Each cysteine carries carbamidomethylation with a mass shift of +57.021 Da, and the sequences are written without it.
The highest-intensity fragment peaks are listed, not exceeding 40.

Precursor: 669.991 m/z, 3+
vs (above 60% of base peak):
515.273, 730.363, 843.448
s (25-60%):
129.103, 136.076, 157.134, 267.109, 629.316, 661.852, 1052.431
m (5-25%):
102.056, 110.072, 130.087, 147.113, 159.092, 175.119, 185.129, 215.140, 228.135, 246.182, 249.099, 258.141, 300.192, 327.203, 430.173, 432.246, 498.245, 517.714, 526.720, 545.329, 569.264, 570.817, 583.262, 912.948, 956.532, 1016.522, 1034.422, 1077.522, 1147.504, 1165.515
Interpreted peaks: 175.119 y1 +R, 515.273 y4 +PGW, 258.141 y4 2+, 629.316 y5 +N, 730.363 y6 +T, 843.448 y7 +L, 956.532 y8 +I, 267.109 b2 +EH, 430.173 b3 +Y, 526.720 b8 2+, 583.262 b9 2+ +I, 498.245 y4-NH3, 249.099 b2-H2O, 102.056 a1, 215.140 internal-LT, 110.072 H immonium, 136.076 Y immonium, 159.092 W immonium
First choice: EHYRSSYEILTNPGWR
Assignment confidence: very likely, 90%
Modifications: none
Molecular formula: C90H130N26O27
Monoisotopic mass: 2006.9599 Da
Share of listed intensity explained: 57%
Backbone bonds with an ion: 8 of 15
From protein: Natterin-4-like (LOC116306141, A0A6P8IY19)
Neutral mass: 2006.951 Da

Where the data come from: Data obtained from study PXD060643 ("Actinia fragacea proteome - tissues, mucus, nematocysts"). The specimen is from Actinia fragacea. Sample details: extract: SDT buffer protein extract, trypsin digest. Digested with trypsin. Which instrument and fragmentation? Q Exactive HF and HCD.